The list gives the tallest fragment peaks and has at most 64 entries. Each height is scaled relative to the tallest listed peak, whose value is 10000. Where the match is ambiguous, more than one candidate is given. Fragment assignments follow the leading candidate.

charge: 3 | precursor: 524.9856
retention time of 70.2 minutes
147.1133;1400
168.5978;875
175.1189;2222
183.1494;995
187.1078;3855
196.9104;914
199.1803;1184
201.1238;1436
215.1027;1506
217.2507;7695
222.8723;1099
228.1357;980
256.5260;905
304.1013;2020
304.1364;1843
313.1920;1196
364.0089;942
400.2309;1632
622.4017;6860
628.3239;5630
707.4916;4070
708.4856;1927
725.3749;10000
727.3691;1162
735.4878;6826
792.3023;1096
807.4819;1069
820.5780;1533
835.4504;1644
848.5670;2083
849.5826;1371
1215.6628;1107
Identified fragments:
  175.1189 y1
  400.2309 y3
  622.4017 b5
  628.3239 y5
  707.4916 a6
  725.3749 y6
  735.4878 b6
  820.5780 a7
  848.5670 b7
Call: (+57.02)-RVLPVILPPMPQR [likely]

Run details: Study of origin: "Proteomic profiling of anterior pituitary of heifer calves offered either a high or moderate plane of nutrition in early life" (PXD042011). The sample originates from Bos taurus. Recorded for this sample: material: anterior pituitary; time: 21 weeks of age. Protein digestion was performed with trypsin. Which instrument and fragmentation? Q Exactive HF and HCD.